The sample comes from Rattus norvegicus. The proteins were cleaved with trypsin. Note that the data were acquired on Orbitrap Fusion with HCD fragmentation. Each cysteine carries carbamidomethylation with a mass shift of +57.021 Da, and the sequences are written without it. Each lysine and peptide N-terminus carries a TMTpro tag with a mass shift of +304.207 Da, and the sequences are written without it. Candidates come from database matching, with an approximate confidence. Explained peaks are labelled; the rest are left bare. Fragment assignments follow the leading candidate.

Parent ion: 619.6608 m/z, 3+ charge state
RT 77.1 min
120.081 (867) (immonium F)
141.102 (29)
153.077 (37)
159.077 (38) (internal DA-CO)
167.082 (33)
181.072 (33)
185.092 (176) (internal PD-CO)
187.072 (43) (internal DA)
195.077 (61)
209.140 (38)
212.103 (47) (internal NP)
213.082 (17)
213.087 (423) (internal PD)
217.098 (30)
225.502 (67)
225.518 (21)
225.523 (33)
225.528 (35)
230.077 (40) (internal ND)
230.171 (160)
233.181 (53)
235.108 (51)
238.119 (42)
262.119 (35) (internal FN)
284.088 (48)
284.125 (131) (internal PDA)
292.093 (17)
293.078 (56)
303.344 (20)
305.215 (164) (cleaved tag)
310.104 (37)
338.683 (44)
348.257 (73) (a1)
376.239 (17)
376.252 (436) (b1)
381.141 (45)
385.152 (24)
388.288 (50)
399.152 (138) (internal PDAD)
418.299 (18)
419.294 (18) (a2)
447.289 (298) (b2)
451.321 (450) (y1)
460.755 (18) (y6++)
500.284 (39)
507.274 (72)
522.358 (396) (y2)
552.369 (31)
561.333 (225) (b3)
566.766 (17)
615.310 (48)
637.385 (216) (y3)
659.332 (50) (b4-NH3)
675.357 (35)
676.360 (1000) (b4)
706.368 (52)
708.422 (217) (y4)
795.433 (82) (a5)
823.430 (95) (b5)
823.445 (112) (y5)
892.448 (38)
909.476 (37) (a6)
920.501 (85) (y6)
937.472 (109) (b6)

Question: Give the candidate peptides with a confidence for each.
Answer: AANDFNPDADAK, high

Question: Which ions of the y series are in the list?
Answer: y1, y2, y3, y4, y5 and y6.

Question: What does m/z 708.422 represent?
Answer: What appears at m/z 708.422 is y4, namely the last 4 residues (ADAK), charge 1+.